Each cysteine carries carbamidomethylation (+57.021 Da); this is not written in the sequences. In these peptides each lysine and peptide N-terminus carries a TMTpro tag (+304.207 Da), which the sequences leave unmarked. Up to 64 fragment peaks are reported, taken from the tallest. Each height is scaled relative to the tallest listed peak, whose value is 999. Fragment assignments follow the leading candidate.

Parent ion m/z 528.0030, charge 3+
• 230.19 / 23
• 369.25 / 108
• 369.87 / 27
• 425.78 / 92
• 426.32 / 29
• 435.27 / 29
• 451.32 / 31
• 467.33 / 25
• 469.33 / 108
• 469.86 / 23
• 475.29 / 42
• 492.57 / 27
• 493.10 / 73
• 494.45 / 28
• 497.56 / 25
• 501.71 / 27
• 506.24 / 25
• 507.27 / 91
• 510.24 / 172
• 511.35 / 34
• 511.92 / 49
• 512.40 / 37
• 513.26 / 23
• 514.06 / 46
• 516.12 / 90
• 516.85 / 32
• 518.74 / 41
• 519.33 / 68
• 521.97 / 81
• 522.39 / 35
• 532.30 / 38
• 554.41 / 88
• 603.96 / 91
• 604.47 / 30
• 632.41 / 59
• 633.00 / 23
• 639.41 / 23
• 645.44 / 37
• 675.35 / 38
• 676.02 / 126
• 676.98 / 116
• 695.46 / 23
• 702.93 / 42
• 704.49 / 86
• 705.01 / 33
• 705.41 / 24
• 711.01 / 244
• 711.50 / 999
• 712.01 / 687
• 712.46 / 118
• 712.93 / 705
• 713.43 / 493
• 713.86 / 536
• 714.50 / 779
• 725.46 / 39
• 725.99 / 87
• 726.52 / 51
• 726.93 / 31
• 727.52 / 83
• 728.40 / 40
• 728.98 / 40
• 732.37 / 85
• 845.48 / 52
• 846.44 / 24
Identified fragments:
475.29 → y5+
532.30 → y6+
645.44 → y7+
732.37 → y8+
845.48 → y9+
369.25 → b1++
425.78 → b2++
469.33 → b3++
554.41 → b5++
603.96 → b6++
676.02 → b8++
704.49 → b9++
521.97 → precursor-H2O+++
846.44 → y9+ 13C
Plausible peptides:
1. KISIGVGSGR (99%)
Elemental formula: C57[13C]14H126N16[15N]4O19
Explained intensity: 14%
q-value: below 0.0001
From protein: Putative heat shock protein (KY5_7554, A0A291QLZ7)
Organism: Streptomyces formicae

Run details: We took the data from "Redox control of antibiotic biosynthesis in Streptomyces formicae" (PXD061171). Organism of origin: Streptomyces formicae. Sample conditions: material: whole-cell biomass; medium: SFM agar; time: 5 days growth. Protein digestion was performed with trypsin. Recorded with CID fragmentation (instrument: Orbitrap Eclipse). Low-resolution MS/MS; allow 0.5 m/z on fragment masses.